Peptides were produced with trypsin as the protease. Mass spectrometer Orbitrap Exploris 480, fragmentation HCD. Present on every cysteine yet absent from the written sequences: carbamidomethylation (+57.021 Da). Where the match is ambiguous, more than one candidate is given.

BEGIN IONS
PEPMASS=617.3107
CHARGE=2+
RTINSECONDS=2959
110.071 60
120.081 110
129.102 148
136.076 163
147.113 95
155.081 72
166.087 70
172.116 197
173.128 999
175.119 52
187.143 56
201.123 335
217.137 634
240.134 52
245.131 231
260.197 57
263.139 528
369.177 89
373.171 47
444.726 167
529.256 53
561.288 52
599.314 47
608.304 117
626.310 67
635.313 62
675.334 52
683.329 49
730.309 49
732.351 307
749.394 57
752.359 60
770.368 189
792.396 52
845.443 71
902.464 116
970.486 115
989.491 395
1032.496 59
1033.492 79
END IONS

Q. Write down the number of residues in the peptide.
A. Number of residues: 12.

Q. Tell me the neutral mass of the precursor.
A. The expression (m/z − 1.00728) × 2 evaluates to 1232.607 Da.

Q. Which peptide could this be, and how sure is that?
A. MLSGIGNADDLK (confident, 99%)

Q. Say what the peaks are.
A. 147.113 (y1); 260.197 (y2); 561.288 (y5); 675.334 (y6); 732.351 (y7); 845.443 (y8); 902.464 (y9); 989.491 (y10); 245.131 (b2); 129.102 (y1-H2O); 217.137 (a2); 608.304 (precursor-H2O++)

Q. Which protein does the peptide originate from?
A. Choline dehydrogenase, mitochondrial (CHDH, Q8NE62), residues 306 to 317.